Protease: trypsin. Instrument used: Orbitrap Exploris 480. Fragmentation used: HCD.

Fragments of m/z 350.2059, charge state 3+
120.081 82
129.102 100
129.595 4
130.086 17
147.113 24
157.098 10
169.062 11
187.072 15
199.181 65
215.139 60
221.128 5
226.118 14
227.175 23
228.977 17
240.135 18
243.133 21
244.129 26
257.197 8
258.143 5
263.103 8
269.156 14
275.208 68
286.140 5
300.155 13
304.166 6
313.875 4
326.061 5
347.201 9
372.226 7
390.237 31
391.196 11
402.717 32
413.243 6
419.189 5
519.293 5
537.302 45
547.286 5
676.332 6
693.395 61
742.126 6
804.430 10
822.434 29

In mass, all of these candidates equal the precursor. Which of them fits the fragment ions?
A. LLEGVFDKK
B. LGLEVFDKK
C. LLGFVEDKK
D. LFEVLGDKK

(A)
Matched b and y ions stand at 10 for A, 6 for B, 5 for C and 3 for D.

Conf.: very strong, 99%
Peak identities: y1-H2O = 129.102; imm F = 120.081; y2 = 275.208; a2 = 199.181; y6 = 693.395; internal LE-CO = 215.139; y4 = 537.302; y7-H2O++ = 402.717; y3 = 390.237; y7 = 822.434; internal DK = 244.129; y1 = 147.113; b2 = 227.175; internal LE = 243.133; y1-NH3 = 130.086; internal EG = 187.072; y4++ = 269.156; internal LEG = 300.155; internal EG-H2O = 169.062; internal FDK = 391.196; internal GV = 157.098; y7-H2O = 804.430; y6++ = 347.201; y2-H2O = 257.197; internal FD = 263.103; y3-H2O = 372.226; b4 = 413.243; internal GVF = 304.166; internal GVFD = 419.189; y4-H2O = 519.293; internal EGV = 286.140; y2-NH3++ = 129.595